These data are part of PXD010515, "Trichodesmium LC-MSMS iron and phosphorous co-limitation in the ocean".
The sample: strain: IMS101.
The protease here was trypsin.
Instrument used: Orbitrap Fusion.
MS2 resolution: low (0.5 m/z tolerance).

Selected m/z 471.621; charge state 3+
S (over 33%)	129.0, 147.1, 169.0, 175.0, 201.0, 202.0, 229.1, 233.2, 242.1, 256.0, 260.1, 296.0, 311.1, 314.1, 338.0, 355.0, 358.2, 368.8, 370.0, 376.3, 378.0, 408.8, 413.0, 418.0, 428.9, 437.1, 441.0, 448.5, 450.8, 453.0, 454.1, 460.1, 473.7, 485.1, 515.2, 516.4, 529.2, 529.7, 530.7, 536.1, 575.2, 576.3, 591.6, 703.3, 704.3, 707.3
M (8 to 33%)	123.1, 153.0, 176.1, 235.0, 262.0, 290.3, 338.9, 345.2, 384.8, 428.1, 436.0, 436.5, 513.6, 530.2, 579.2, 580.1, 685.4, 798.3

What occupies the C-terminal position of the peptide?
Lysine [K].

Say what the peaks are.
147.1 -> y1 +K, 260.1 -> y2 +L, 460.1 -> y4 +IS, 575.2 -> y5 +D, 703.3 -> y6 +K, 408.8 -> y7^2 +L, 437.1 -> y8^2 +G, 529.2 -> y10^2 +LA, 428.1 -> y8-18^2, 579.2 -> b7-18

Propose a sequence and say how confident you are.
QGGILAGLKDISLK (0.99)

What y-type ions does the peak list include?
y1, y2, y4, y5, y6, y7, y8 and y10.

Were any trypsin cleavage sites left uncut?
1 (after K9).

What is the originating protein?
PfkB (Tery_3284, Q10ZC8), residues 48 to 61.

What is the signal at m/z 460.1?
Assignment for m/z 460.1: y4, i.e. the last 4 residues (ISLK), charge 1+.